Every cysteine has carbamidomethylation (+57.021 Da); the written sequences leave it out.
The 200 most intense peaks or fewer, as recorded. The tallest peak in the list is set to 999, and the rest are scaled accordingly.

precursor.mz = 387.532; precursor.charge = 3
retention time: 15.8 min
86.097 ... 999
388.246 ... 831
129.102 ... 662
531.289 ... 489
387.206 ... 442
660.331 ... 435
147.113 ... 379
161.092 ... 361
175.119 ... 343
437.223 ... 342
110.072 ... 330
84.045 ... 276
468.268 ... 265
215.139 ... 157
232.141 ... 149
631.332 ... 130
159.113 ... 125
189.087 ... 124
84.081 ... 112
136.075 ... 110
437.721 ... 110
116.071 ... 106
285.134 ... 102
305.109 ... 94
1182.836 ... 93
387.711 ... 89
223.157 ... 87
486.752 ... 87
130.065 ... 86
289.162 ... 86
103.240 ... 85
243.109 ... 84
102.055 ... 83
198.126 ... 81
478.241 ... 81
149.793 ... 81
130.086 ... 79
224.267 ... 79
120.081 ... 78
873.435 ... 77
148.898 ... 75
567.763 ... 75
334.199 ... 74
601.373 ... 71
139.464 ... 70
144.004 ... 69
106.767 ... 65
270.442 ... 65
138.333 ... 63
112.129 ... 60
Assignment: TSVNQYHVGR
P(correct): 99%
Other possibilities: none
Modifications: none
Molecular formula: C49H77N17O16
Calculated mass: 1159.5734 Da
Share of listed intensity explained: 29%
Bonds covered: 6 of 9
Protein's organism: Psylliodes chrysocephalus
Peak labels: 175.119 y(1), 232.141 y(2), 468.268 y(4), 631.332 y(5), 873.435 y(7), 437.223 y(7)++, 486.752 y(8)++, 189.087 b(2), 478.241 y(8)-NH3++, 161.092 a(2), 84.045 imm Q-NH3, 110.072 imm H, 136.075 imm Y, 437.721 y(7)++ M+1

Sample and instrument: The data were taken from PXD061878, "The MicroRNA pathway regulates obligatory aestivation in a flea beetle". Organism: Psylliodes chrysocephalus. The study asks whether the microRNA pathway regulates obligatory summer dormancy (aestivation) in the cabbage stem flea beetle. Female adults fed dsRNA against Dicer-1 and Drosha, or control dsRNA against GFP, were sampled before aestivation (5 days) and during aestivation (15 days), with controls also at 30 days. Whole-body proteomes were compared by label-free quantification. Experimental condition: material: whole body, adult females (pool of 4). Enzymatic digestion was performed using trypsin. The fragmentation method was HCD, and the measurements were made on Q Exactive.